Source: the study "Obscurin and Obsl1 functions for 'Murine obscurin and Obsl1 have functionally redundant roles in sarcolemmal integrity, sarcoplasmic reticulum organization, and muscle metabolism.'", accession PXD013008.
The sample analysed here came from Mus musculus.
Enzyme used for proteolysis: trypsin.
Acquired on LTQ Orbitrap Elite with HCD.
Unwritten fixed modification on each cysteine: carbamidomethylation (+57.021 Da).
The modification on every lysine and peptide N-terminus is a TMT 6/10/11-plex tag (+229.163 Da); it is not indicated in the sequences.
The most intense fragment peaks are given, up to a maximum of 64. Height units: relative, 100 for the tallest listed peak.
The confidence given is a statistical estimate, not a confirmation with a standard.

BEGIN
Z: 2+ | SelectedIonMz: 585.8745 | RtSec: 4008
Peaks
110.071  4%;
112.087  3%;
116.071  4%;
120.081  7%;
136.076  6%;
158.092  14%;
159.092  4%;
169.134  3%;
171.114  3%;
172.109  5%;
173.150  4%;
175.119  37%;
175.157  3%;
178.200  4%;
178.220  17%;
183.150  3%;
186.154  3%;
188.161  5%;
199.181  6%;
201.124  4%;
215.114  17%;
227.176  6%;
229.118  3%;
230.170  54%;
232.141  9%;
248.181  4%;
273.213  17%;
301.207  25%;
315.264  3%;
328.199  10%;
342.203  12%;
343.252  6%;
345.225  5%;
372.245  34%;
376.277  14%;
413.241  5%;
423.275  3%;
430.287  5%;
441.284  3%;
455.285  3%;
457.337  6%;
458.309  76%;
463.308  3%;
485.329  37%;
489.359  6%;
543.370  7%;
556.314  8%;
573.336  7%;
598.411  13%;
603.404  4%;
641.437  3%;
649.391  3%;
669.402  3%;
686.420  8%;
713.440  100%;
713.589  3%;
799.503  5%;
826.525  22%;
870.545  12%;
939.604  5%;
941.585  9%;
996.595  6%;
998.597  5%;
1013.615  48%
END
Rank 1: AALIDLLGR - 99%
PTMs: only the fixed ones
Chemical formula: C50[13C]4H96N13[15N]O14
Calculated monoisotopic mass: 1169.7335 Da
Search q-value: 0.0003
Cleavage: one end was not made by the enzyme
Marked peaks: y1 at 175.119, y2 at 232.141, y3 at 345.225, y4 at 458.309, y5 at 573.336, y6 at 686.420, y7 at 799.503, y8 at 870.545, b1 at 301.207, b2 at 372.245, b3 at 485.329, b4 at 598.411, b5 at 713.440, b6 at 826.525, b7 at 939.604, y1-NH3 at 158.092, y2-NH3 at 215.114, y3-NH3 at 328.199, y4-NH3 at 441.284, y5-NH3 at 556.314, a1 at 273.213, a3 at 457.337, int. LG at 171.114, int. LI-CO at 199.181, int. ID-CO at 201.124, int. LI at 227.176, int. ID at 229.118, int. LID at 342.203, int. ALID at 413.241, int. LIDL at 455.285, R-NH3 immonium at 112.087, tag ion at 230.170